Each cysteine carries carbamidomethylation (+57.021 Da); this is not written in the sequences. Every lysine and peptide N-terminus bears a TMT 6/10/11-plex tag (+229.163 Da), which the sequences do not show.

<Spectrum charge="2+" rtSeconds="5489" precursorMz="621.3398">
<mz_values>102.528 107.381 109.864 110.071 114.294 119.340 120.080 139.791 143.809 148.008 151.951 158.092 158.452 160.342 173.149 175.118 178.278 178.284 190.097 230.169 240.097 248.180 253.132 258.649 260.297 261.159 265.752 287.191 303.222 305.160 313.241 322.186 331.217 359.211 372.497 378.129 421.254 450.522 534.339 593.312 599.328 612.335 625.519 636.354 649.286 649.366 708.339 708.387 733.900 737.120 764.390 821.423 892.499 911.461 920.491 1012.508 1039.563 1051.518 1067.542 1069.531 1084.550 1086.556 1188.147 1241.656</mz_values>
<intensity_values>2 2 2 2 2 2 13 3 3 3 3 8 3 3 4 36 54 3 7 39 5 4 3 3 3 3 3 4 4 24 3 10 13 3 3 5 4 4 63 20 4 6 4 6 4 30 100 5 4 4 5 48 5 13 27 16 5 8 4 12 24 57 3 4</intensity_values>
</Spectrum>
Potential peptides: {"TFDDLVFR": "99%"}
PTMs: only the fixed ones
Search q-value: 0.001
Neutral mass: 1240.665 Da
Order not fixed by the main ion series: none
Fragment ions: 708.34 = b4, 534.34 = y4, 821.42 = b5, 230.17 = whole tag, 175.12 = y1, 649.37 = y5, 920.49 = b6, 305.16 = y2-NH3, 593.31 = b3, 120.08 = imm. F, 331.22 = b1, 911.46 = y7, 322.19 = y2, 158.09 = y1-NH3, 612.34 = parent-H2O++, 764.39 = y6, 892.50 = a6, 378.13 = internal-FDD, 303.22 = a1, 421.25 = y3

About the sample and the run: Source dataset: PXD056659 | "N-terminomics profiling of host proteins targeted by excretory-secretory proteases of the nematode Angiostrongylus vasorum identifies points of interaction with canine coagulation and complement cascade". Organisms in this study: Canis lupus familiaris and Angiostrongylus vasorum. Sample conditions: material: plasma (citrate); health: healthy; tmt channels: Angiostrongylus vasorum ESP-treated and PBS control, 5 dogs each; extract: post-polymer N-terminal peptides (TAILS). Proteolysis: trypsin. Acquired on Orbitrap Fusion Lumos with HCD.